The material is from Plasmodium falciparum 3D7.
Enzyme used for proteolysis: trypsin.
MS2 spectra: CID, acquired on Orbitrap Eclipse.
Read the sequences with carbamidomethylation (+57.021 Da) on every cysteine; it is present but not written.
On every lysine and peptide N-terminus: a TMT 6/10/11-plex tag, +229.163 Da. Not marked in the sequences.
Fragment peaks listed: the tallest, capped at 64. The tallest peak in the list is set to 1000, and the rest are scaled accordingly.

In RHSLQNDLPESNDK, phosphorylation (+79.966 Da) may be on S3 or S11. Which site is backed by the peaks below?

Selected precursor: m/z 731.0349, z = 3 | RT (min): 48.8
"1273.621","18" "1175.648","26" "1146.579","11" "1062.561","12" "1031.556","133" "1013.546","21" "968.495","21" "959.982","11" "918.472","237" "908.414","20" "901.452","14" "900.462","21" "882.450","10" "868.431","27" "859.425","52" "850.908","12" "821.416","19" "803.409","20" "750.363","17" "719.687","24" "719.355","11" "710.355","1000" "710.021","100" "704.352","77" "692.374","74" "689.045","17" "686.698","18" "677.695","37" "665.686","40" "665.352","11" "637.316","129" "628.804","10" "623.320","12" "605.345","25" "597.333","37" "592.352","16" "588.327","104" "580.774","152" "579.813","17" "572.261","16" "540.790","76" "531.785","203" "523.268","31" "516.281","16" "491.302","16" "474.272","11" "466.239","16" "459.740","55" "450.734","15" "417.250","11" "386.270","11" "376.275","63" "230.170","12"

The modification resides on S3; written in full, RHS[Phospho]LQNDLPESNDK. b_7^2 at 580.774, y_6 at 918.472 and y_7 at 1031.556 can be explained by S3 but not by S11.

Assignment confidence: very high, 99%
Peak identities: intact tag (230.170) | y_1 (376.275) | b_1 (386.270) | b_5-H3PO4^2 (417.250) | y_6-H2O^2 (450.734) | y_6^2 (459.740) | b_5^2 (466.239) | y_2-NH3 (474.272) | y_2 (491.302) | y_7^2 (516.281) | b_7-H3PO4^2 (531.785) | b_7-NH3^2 (572.261) | b_7^2 (580.774) | b_3-H3PO4 (592.352) | y_3 (605.345) | b_8-NH3^2 (628.804) | b_8^2 (637.316) | y_4 (692.374) | b_10^2 (750.363) | b_4 (803.409) | y_5 (821.416) | b_12^2 (850.908) | b_13-H3PO4^2 (859.425) | y_6-H2O (900.462) | y_6-NH3 (901.452) | b_13^2 (908.414) | y_6 (918.472) | y_7-H2O (1013.546) | y_7 (1031.556) | b_7-H3PO4 (1062.561) | y_8 (1146.579) | b_8-H3PO4 (1175.648) | b_8 (1273.621)